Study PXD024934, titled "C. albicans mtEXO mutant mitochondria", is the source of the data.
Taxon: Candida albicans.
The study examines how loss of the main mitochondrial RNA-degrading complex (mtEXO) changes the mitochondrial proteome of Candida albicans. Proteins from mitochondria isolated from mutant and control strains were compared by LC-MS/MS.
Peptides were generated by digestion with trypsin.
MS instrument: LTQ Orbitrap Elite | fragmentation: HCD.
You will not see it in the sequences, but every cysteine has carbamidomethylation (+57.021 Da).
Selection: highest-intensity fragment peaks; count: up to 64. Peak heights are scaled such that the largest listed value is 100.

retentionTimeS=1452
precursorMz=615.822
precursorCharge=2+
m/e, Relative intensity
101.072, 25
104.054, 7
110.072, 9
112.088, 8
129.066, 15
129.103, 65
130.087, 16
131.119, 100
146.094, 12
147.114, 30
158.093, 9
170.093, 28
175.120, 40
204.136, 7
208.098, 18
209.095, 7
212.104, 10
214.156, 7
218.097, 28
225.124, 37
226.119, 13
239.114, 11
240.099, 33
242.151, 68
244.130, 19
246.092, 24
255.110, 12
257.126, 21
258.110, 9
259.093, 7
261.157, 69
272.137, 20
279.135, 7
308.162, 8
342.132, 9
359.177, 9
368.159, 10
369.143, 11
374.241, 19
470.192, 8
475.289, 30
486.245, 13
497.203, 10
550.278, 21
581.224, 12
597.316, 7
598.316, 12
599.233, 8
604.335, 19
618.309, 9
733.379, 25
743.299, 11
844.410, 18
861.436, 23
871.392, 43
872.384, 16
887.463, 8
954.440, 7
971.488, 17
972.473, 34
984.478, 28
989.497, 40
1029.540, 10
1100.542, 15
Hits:
1. LQQQEETINK (prob. 99%)
Modified residues: none
Elemental formula: C51H87N15O20
Calculated mass: 1229.6252 Da
Intensity explained: 46%
Bond coverage: 8 of 9
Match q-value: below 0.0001
Order not fixed by the main ion series: L1-Q2
Interpreted peaks:
- y2, 261.157
- b2, 242.151
- y1-H2O, 129.103
- y8, 989.497
- b2-NH3, 225.124
- y8-NH3, 972.473
- y1, 147.114
- y4, 475.289
- imm. Q, 101.072
- y6, 733.379
- y7, 861.436
- y9-H2O(2+), 550.278
- y5, 604.335
- y3, 374.241
- y2-NH3, 244.130
- y7-NH3, 844.410
- y8-H2O, 971.488
- y1-NH3, 130.087
- y8-H2O(2+), 486.245
- a2, 214.156